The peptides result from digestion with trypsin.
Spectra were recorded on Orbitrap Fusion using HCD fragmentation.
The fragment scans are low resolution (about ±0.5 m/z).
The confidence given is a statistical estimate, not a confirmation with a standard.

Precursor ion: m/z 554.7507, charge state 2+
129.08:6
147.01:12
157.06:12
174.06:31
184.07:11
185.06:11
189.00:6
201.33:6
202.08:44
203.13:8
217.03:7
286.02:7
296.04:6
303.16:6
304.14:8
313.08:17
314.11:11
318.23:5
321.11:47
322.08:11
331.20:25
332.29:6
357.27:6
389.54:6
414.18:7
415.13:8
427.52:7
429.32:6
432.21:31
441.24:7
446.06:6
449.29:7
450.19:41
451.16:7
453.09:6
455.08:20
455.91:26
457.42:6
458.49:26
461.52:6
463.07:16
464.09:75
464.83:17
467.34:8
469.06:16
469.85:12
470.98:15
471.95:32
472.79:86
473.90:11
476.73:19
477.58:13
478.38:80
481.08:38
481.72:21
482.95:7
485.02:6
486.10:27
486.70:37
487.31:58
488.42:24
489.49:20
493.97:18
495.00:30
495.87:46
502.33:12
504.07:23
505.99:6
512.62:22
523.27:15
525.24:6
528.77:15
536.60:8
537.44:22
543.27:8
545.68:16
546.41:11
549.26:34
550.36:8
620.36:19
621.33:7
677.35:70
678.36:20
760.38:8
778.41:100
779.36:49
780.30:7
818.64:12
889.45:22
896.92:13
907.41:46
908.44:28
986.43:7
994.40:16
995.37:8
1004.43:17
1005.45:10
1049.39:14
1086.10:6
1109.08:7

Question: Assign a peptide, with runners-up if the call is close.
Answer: NSETGAVEC(pam)K, probability 0.90

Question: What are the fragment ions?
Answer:
y1: 147.01
y2: 321.11
y3: 450.19
y4: 549.26
y5: 620.36
y6: 677.35
y7: 778.41
y8: 907.41
y9: 994.40
b2: 202.08
b3: 331.20
b4: 432.21
y1-H2O: 129.08
y2-NH3: 304.14
y8-H2O: 889.45
b2-H2O: 184.07
b2-NH3: 185.06
b3-H2O: 313.08
b4-H2O: 414.18
b4-NH3: 415.13
b6-NH3: 543.27
a2: 174.06
y7-H2O or a8: 760.38
p-H2O(2+): 545.68
y3+i: 451.16
y4+i: 550.36
y5+i: 621.33
y6+i: 678.36
y7+i: 779.36
y8+i: 908.44
y9+i: 995.37

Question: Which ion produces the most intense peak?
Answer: m/z 778.41 represents y7, namely the last 7 residues (TGAVECK), charge 1+.